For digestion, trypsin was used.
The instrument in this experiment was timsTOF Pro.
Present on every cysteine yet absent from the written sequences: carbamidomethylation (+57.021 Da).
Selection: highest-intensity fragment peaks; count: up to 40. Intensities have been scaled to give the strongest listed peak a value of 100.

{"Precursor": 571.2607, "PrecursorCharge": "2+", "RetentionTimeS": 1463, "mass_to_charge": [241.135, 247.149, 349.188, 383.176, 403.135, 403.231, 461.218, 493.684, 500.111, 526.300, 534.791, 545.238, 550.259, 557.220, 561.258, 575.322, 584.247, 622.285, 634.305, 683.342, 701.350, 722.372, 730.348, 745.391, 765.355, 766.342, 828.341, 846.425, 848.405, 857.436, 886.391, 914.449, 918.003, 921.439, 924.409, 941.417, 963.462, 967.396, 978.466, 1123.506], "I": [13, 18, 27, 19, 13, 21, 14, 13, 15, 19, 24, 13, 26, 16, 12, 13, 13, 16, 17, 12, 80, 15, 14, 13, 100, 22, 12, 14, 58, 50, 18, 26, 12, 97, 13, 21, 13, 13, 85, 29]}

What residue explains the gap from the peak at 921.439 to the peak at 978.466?
Gap 57.027: glycine (G), residue mass 57.021.

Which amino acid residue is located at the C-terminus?
R, that is, arginine.

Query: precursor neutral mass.
1140.507 Da = 2 × (m/z − 1.00728).

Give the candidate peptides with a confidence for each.
- YGGVTNM[Oxidation]LDR (0.98)

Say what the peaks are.
765.355 = y(6) | 921.439 = y(8) | 978.466 = y(9) | 701.350 = y(6)-CH4SO | 857.436 = y(8)-CH4SO | 550.259 = y(4) | 403.231 = y(3) | 383.176 = y(6)^2 | 846.425 = y(7)-H2O | 461.218 = y(8)^2 | 967.396 = b(9)

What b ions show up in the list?
b9.

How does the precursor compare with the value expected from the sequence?
The expected m/z is 571.2690, making the error -14.5 ppm.

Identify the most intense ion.
m/z 765.355 represents y(6), namely the last 6 residues (TNMLDR), charge 1+.